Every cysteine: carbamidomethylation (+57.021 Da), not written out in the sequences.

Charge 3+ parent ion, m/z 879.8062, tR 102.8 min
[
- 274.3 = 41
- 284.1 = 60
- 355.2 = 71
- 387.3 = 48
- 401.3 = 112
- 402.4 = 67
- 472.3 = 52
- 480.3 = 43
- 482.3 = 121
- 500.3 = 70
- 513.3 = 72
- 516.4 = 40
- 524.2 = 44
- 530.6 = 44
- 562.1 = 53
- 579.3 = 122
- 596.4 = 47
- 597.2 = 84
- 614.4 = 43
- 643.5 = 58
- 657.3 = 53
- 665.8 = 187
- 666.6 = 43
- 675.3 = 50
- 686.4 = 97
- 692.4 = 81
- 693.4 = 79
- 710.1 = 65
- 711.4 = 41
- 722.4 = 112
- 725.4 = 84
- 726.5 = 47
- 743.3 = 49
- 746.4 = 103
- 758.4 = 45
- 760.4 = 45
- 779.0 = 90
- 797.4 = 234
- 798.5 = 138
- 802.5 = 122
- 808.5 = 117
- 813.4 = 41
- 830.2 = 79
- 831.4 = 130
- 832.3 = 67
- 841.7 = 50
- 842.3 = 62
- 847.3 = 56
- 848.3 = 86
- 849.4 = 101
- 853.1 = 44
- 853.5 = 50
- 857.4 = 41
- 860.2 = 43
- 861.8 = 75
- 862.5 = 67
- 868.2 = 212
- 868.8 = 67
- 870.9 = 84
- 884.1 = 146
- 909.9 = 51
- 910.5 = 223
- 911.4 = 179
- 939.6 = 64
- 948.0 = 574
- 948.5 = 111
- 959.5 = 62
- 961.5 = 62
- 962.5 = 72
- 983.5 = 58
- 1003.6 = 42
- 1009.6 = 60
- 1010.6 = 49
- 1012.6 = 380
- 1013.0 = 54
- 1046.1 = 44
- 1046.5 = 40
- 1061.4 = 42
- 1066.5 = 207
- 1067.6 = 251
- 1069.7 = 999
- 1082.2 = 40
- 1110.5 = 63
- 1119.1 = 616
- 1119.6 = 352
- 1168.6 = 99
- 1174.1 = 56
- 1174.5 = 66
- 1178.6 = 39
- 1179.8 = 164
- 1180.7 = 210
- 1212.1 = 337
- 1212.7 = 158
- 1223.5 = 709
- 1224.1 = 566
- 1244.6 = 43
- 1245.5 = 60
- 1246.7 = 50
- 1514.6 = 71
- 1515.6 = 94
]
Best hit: LTSVVNEQPLLIGSNDRDAVDLLR 99%
Modified residues: none | Chemical formula: C113H193N33O39 | Precursor error: -6.3 ppm | Matched intensity: 40% | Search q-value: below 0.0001 | Neutral mass: 2636.397 Da
Fragment matches: [(516.4, "y4+"), (686.4, "y6+"), (665.8, "y12++"), (722.4, "y13++"), (779.0, "y14++"), (884.1, "y16++"), (948.0, "y17++"), (1069.7, "y19++"), (1212.1, "y22++"), (808.5, "y22+++"), (500.3, "b5+"), (614.4, "b6+"), (743.3, "b7+"), (284.1, "b3-H2O+"), (596.4, "b6-H2O+"), (725.4, "b7-H2O+"), (853.5, "b8-H2O+"), (274.3, "a3+"), (401.3, "y3+ or b4+"), (482.3, "b5-H2O+ or y13+++"), (597.2, "b6-NH3+ or y5-H2O+"), (1119.1, "y20++ or b21++"), (1168.6, "y21++ or y10-H2O+"), (1223.5, "b23-H2O++ or b23-NH3++")]

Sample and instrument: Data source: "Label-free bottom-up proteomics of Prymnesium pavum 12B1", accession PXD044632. Organism of origin: Prymnesium parvum. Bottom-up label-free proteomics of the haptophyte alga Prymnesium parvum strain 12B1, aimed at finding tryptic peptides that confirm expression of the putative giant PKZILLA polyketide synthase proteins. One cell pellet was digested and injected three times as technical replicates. Sample details: strain: 12B1; material: lyophilized cell pellet; extract: tryptic peptides (urea/SDS lysate). Proteins were cut into peptides with trypsin. Data were collected with CID fragmentation on Orbitrap Fusion. Fragment m/z values are accurate only to about 0.5.